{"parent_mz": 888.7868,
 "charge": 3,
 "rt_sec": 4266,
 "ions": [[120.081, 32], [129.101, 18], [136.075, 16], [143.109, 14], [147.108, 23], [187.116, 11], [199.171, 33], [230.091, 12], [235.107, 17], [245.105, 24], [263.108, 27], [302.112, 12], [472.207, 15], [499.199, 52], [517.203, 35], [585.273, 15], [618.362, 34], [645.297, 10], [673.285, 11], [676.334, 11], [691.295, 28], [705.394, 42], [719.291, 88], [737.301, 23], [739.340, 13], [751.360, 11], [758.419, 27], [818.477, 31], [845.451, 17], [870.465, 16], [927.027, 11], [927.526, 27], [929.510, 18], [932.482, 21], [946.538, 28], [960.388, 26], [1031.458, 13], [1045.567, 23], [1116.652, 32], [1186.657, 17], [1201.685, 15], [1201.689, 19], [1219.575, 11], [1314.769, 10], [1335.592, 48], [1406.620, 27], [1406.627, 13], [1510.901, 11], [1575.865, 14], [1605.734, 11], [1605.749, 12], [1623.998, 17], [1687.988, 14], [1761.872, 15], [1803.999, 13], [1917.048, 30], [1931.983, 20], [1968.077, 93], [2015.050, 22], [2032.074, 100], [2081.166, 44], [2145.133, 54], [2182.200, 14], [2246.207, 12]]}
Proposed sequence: DFLGDTHSSIFDAAAGIQLSPQFVK, probability 0.90
Modified residues: none
Calculated monoisotopic mass: 2663.3231 Da
Precursor mass error: +5.8 ppm
Explained intensity: 26%
Backbone bonds with an ion: 11 of 24
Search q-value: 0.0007
Precursor neutral mass: 2663.339 Da
Specificity: one end was not made by the enzyme
Order taken from the database: D1-F2, L3-S9, I10-D12, P21-K25
Peaks accounted for: 1335.592 is b12, 705.394 is y6, 618.362 is y5, 1116.652 is y10, 120.081 is imm. F, 818.477 is y7, 946.538 is y8, 1406.620 is b13, 263.108 is b2, 960.388 is b9, 129.101 is y1-H2O, 929.510 is y8-NH3, 235.107 is a2, 739.340 is b14++, 1605.734 is b16

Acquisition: Digestion of the proteins employed trypsin.